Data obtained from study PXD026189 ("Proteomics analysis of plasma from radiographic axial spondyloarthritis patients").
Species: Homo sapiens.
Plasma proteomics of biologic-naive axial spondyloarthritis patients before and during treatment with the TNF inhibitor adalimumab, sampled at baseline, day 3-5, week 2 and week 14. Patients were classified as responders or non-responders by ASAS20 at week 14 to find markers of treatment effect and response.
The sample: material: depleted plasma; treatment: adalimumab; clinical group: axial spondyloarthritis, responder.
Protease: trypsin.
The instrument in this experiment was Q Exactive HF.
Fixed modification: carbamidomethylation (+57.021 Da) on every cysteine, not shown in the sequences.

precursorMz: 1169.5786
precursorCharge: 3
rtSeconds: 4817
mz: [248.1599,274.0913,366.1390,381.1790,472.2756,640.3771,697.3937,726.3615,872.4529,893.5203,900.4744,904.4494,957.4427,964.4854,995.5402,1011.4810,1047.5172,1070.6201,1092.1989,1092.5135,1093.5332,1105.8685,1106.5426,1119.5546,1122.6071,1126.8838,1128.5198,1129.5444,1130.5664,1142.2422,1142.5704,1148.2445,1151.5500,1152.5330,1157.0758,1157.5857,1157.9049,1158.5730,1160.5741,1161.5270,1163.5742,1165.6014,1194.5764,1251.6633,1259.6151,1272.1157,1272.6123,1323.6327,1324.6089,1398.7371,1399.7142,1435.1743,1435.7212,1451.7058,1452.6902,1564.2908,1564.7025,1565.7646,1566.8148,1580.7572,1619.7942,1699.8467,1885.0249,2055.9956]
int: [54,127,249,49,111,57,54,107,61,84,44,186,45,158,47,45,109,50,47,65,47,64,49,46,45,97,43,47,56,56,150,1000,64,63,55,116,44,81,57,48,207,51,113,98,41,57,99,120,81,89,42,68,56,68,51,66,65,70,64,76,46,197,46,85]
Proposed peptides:
#1 MHMNDGRVVSNFILQ[Deamidated]ALQGEPLTVYGSGSQTR	very weak
#2 MHMNDGRVVSN[Deamidated]FILQALQGEPLTVYGSGSQTR	very weak
#3 MHMN[Deamidated]DGRVVSNFILQALQGEPLTVYGSGSQTR	very weak
#4 MHMNDGRVVSNFILQALQ[Deamidated]GEPLTVYGSGSQTR	very weak
Assigned peaks for the leading candidate:
y14 1451.7058
y14++ 726.3615
y30++ 1619.7942
b17++ 964.4854
b18 2055.9956
y11-NH3 1151.5500
parent-H2O+++ 1163.5742